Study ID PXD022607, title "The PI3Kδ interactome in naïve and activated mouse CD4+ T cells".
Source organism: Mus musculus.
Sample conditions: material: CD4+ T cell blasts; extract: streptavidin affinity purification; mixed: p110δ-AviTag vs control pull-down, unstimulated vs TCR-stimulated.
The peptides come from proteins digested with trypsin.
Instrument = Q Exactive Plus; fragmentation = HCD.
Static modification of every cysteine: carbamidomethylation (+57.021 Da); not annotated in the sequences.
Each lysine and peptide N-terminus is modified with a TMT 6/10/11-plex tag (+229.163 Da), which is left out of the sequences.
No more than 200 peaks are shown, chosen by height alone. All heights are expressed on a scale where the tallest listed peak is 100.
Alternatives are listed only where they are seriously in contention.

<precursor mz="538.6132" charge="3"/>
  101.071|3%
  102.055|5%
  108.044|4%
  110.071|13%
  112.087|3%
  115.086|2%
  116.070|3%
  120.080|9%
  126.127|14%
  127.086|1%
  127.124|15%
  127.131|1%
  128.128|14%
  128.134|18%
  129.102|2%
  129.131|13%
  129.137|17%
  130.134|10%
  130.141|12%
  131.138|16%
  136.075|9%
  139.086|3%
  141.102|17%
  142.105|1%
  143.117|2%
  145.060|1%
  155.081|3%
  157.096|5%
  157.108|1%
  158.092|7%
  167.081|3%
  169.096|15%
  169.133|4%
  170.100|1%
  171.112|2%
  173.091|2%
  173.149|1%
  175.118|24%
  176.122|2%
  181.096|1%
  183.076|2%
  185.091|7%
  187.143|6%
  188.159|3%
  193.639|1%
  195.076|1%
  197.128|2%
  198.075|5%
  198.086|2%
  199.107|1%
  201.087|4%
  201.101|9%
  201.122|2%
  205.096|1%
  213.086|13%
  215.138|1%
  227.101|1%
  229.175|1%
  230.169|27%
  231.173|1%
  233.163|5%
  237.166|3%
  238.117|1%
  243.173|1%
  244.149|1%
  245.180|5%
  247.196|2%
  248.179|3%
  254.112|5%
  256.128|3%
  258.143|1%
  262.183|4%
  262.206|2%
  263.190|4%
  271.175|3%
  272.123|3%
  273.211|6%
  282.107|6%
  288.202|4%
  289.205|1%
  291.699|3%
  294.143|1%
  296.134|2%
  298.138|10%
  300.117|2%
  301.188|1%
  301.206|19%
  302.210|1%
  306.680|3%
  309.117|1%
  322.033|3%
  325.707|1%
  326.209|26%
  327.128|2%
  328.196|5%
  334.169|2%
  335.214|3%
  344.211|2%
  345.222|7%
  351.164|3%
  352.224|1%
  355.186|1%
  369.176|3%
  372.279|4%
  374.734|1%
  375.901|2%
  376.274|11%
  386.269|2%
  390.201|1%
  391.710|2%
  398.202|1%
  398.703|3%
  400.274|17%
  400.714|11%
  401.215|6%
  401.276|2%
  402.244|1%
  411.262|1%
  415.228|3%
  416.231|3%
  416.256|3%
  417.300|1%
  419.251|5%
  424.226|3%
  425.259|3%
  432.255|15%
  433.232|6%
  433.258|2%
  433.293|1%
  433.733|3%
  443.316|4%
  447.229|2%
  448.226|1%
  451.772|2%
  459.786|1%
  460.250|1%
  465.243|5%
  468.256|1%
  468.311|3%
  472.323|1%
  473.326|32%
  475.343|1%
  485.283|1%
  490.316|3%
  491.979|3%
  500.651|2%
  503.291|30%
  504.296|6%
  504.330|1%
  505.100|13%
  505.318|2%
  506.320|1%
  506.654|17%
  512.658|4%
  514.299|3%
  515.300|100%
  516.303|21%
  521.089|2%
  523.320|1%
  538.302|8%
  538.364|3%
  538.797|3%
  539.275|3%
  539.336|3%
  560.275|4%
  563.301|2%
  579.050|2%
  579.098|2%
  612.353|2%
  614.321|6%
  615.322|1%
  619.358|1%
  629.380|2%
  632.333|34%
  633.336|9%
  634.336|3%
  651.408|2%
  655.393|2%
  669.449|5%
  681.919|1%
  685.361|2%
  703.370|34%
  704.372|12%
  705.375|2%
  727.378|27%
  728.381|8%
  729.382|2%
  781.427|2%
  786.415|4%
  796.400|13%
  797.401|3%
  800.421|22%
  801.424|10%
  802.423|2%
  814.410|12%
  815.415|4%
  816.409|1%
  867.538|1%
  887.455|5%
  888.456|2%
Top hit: AVDPDSPAEASGLR
Match confidence: almost certain
Mods: only the fixed ones; Precursor mass error: -5.1 ppm; Intensity explained: 68%; Backbone bonds with an ion: 13 of 13; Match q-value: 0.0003; Protein match: Na(+)/H(+) exchange regulatory cofactor NHE-RF1 (Nherf1, P70441); Measured neutral mass: 1612.818 Da; Stretches of unproven order: none
Fragment ions:
  102.055 imm(E)
  112.087 imm(R-NH3)
  126.127 reporter
  127.124 reporter
  127.131 reporter
  128.128 reporter
  128.134 reporter
  129.131 reporter
  129.137 reporter
  130.134 reporter
  130.141 reporter
  131.138 reporter
  141.102 internal-PA-CO
  142.105 internal-PA-CO M+1
  143.117 internal-GL-CO
  145.060 internal-SG
  157.096 internal-SP-CO
  157.108 y1-H2O
  158.092 y1-NH3
  167.081 internal-SP-H2O
  169.096 internal-PA
  170.100 internal-PA M+1
  171.112 internal-GL
  173.091 internal-AE-CO
  175.118 y1
  176.122 y1 M+1
  183.076 internal-AE-H2O
  185.091 internal-SP
  201.087 internal-AE
  213.086 internal-DP
  230.169 cleaved tag
  231.173 cleaved tag M+1
  238.117 internal-SPA-H2O
  254.112 internal-AEA-H2O
  256.128 internal-SPA
  258.143 internal-SGL
  271.175 y2-NH3
  272.123 internal-AEA
  273.211 a1
  282.107 internal-PDS-H2O
  288.202 y2
  289.205 y2 M+1
  298.138 internal-PAE
  300.117 internal-PDS
  301.206 b1
  302.210 b1 M+1
  328.196 y3-NH3
  345.222 y3
  369.176 internal-PAEA
  372.279 a2
  391.710 y8-H2O^2+
  400.274 b2
  400.714 y8^2+
  401.215 y8^2+ M+1
  401.276 b2 M+1
  415.228 y4-NH3
  432.255 y4
  433.258 y4 M+1
  485.283 y5-H2O
  503.291 y5
  504.296 y5 M+1
  515.300 b3
  516.303 b3 M+1
  612.353 b4
  614.321 y6-H2O
  615.322 y6-H2O M+1
  632.333 y6
  633.336 y6 M+1
  634.336 y6 M+2
  685.361 y7-H2O
  703.370 y7
  704.372 y7 M+1
  705.375 y7 M+2
  727.378 b5
  728.381 b5 M+1
  729.382 b5 M+2
  786.415 a6
  796.400 b6-H2O
  797.401 b6-H2O M+1
  800.421 y8
  801.424 y8 M+1
  802.423 y8 M+2
  814.410 b6
  815.415 b6 M+1
  887.455 y9
  888.456 y9 M+1